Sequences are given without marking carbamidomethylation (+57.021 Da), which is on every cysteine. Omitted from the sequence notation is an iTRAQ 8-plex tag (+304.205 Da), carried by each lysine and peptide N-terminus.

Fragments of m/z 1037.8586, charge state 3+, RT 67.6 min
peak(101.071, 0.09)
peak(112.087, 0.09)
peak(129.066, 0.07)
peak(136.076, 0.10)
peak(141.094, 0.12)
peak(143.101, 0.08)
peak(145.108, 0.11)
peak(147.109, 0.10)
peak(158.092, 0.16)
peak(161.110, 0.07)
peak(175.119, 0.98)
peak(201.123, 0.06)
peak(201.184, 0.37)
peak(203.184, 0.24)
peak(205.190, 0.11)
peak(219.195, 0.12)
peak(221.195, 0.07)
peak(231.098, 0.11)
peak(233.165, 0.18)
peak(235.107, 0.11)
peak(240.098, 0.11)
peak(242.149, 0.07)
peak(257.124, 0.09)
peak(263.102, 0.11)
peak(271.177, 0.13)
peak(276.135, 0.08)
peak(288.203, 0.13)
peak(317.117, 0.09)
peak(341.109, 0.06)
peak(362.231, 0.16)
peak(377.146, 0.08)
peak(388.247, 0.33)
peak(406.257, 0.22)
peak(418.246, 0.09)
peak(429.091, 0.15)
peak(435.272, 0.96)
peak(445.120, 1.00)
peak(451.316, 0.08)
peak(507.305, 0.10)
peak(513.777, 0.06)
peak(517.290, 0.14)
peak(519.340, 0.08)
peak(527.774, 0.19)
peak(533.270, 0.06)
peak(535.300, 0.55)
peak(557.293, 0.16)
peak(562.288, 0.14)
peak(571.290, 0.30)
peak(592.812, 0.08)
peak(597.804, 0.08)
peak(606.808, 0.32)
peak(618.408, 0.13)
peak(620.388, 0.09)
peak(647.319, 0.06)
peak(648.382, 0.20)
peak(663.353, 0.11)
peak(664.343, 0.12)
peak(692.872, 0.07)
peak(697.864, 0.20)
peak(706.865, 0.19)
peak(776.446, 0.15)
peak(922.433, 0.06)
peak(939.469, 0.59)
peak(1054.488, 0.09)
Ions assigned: no assignments
Peptide call: not identified
Neutral mass: 3110.554 Da

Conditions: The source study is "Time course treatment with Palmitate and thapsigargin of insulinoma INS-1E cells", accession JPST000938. Material from Rattus rattus was analysed. Recorded for this sample: material: INS-1E insulinoma cells; strain: INS-1E. Protease: trypsin. How were the spectra acquired? On LTQ Orbitrap Velos, using HCD.